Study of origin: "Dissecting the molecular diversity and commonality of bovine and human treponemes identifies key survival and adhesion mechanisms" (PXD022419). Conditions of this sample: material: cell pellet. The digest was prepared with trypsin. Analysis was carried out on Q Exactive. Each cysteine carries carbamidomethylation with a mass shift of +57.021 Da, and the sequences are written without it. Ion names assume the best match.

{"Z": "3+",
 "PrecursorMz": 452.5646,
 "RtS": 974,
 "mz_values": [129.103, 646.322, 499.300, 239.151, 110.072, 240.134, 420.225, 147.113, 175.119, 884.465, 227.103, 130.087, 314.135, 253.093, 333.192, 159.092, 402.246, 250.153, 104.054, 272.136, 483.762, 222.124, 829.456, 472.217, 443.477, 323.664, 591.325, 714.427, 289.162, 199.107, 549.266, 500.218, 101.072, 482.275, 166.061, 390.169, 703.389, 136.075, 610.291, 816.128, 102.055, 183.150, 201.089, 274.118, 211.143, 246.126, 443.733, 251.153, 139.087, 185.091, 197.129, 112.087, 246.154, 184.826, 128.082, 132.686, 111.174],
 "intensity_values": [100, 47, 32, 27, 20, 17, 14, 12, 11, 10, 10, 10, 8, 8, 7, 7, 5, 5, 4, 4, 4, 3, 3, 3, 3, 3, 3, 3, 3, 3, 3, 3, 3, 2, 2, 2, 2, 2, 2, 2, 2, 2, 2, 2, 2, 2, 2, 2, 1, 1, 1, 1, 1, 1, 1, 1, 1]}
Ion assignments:
| m/z | ion |
|---|---|
| 175.119 | y1+ +R |
| 289.162 | y2+ +N |
| 402.246 | y3+ +I |
| 499.300 | y4+ +P |
| 250.153 | y4++ |
| 714.427 | y6+ +SK |
| 829.456 | y7+ +D |
| 483.762 | y8++ +H |
| 390.169 | b3+ +M[Oxidation]EI |
| 272.136 | y2-NH3+ |
| 482.275 | y4-NH3+ |
| 102.055 | E immonium |
| 104.054 | M immonium |
| 110.072 | H immonium |
| 112.087 | R-NH3 immonium |
Best match: M[Oxidation]EIHDSKPINR
Assignment confidence: near certain, 99%
Modifications: oxidation on M1
Monoisotopic mass: 1354.6663 Da
Explained intensity: 23%
Bond coverage: 7 of 10
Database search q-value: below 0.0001
Measured neutral mass: 1354.672 Da
Order not shown by the fragments: M1-I3, S6-K7